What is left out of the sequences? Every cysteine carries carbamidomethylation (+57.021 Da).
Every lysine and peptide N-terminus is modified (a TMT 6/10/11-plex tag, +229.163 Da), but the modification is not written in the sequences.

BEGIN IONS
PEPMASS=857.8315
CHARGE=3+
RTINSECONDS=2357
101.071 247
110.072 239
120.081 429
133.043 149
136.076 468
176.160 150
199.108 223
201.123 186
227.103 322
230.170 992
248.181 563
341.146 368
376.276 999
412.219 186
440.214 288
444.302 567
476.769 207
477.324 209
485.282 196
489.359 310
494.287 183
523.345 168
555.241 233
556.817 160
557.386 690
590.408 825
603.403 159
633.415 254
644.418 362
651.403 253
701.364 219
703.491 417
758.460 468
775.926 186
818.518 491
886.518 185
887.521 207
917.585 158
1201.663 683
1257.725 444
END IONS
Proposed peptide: TILSNQTVDIPENVDITLK (confidence 99%)
Modified residues: only the fixed ones; Formula: C108[13C]8H197N25[15N]2O37; Calculated mass: 2570.4573 Da; Mass error: +6.0 ppm; Share of listed intensity explained: 69%; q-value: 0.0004; Protein: Large ribosomal subunit protein uL6 (RPL9, P32969)
Fragment assignments: 376.28 y1, 230.17 whole tag, 590.41 y3, 557.39 b3, 1201.66 b9, 444.30 b2, 818.52 y5, 758.46 b5, 1257.73 y9, 703.49 y4, 341.15 int. PEN, 644.42 b4, 227.10 int. PE, 489.36 y2, 440.21 int. PENV, 101.07 imm(Q), 555.24 int. PENVD, 199.11 int. PE-28, 887.52 b6+i, 201.12 int. LS, 886.52 b6, 917.59 y6

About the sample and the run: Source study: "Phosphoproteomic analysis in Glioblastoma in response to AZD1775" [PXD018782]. The biological material was derived from Homo sapiens. Protease: trypsin. Ion dissociation was performed by HCD.